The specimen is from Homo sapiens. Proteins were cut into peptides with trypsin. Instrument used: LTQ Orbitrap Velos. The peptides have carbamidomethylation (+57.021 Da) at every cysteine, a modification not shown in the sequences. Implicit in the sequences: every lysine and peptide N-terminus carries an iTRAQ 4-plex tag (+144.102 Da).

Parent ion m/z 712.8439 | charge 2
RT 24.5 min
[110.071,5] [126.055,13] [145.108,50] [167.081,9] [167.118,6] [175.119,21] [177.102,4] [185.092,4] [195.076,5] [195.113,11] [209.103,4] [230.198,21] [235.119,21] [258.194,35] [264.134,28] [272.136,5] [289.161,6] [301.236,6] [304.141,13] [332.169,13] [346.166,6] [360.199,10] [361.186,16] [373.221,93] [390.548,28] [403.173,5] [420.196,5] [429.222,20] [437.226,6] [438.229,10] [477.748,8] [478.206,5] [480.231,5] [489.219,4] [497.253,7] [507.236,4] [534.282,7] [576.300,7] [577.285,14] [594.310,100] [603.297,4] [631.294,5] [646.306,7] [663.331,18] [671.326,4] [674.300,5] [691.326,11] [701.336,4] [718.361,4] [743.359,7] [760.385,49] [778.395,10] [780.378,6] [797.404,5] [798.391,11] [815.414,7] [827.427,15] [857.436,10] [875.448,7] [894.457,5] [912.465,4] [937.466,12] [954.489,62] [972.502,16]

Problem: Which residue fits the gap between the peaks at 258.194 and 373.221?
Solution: The separation is 115.027, consistent with aspartate (D) at residue mass 115.027.

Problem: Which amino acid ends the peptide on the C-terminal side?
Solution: R (arginine).

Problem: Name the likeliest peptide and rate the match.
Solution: LDPPPS[Phospho]PHANR
Conf.: 0.99

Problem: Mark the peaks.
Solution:
- 175.119: y_1+
- 289.161: y_2+
- 360.199: y_3+
- 497.253: y_4+
- 594.310: y_5+
- 478.206: y_8++
- 258.194: b_1+
- 373.221: b_2+
- 272.136: y_2-NH3+
- 480.231: y_4-NH3+
- 577.285: y_5-NH3+
- 663.331: y_6-H3PO4+
- 332.169: y_6-H3PO4++
- 760.385: y_7-H3PO4+
- 857.436: y_8-H3PO4+
- 429.222: y_8-H3PO4++
- 954.489: y_9-H3PO4+
- 477.748: y_9-H3PO4++
- 230.198: a_1+
- 167.118: PP-CO internal
- 195.113: PP internal
- 209.103: HA internal
- 235.119: PH internal
- 420.196: PHAN internal
- 110.071: H immonium
- 145.108: tag ion

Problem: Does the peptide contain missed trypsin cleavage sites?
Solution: No site was missed.

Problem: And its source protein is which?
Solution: Arf-GAP with GTPase, ANK repeat and PH domain-containing protein 1 (AGAP1, Q9UPQ3), residues 516 to 526.

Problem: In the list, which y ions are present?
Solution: y1, y2, y3, y4, y5 and y8.

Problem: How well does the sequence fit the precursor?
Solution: +0.1 ppm, based on a calculated m/z of 712.8438.